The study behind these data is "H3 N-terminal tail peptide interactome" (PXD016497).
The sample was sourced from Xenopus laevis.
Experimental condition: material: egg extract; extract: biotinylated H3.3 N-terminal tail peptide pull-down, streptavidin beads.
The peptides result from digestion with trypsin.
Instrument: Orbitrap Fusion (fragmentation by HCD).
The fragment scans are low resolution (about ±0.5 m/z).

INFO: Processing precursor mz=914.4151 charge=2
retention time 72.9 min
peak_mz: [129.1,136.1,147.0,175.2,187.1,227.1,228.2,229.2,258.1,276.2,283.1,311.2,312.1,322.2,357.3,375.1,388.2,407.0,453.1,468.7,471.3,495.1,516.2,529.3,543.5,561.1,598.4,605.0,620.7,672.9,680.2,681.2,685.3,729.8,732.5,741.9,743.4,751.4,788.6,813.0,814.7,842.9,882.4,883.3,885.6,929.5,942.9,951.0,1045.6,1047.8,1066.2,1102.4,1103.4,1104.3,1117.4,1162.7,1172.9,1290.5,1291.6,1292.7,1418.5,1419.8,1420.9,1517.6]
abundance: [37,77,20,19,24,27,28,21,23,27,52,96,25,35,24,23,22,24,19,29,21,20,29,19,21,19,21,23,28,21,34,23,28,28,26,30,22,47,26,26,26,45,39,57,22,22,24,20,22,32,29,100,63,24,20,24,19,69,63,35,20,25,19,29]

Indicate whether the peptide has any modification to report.
No, there is none to report.

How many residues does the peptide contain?
Number of residues: 16.

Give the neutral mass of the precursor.
It comes to 1826.816 Da, via (m/z − 1.00728) × 2.

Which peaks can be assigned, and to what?
175.2 y1; 276.2 y2; 407.0 y3; 680.2 y6; 751.4 y7; 882.4 y8; 1045.6 y9; 1102.4 y10; 1290.5 y12; 1418.5 y13; 1517.6 y14; 311.2 b2; 258.1 y2-H2O; 283.1 a2; 1103.4 y10 isotope; 1291.6 y12 isotope

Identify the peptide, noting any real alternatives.
YFVQGMGYMASSVMTR
ID confidence: secure

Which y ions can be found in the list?
y1, y2, y3, y6, y7, y8, y9, y10, y12, y13 and y14.